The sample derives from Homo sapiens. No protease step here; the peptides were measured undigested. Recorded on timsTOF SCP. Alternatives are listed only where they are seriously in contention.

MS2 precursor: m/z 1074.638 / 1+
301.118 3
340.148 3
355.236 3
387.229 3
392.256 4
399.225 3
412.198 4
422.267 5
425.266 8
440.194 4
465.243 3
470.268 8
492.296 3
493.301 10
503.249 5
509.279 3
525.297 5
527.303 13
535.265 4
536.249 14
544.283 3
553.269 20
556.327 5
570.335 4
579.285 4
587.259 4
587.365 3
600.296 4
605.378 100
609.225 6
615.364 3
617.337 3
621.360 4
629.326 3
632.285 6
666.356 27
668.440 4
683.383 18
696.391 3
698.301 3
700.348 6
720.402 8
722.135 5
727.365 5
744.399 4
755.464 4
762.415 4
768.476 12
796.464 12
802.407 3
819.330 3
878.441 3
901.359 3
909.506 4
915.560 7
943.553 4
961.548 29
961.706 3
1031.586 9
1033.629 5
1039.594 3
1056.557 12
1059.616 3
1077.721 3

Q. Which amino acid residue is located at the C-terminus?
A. L/I, leucine or isoleucine.

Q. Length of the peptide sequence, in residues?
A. Number of residues: 9.

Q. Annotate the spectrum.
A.
| m/z | ion |
|---|---|
| 392.256 | y3 +IFI |
| 605.378 | y5 +GR |
| 720.402 | y6 +D |
| 961.548 | y8 +LQ |
| 355.236 | b3 +ILQ |
| 470.268 | b4 +D |
| 683.383 | b6 +GR |
| 796.464 | b7 +I |
| 943.553 | b8 +F |
| 509.279 | b5-H2O |
| 666.356 | b6-NH3 |
| 768.476 | a7 |
| 301.118 | internal QDG |

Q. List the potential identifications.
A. {"ILQDGRIFI": "near certain, 99%"}

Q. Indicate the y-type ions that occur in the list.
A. y3, y5, y6 and y8.

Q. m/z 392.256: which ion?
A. The peak at m/z 392.256 comes from y3, that is, the last 3 residues (IFI), charge 1+.

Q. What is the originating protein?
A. Small nuclear ribonucleoprotein-associated proteins B and B' (SNRPB, P14678), residues 20 to 28; the same sequence is also encoded elsewhere (other genes: 1).

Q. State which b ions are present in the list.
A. b3, b4, b6, b7 and b8.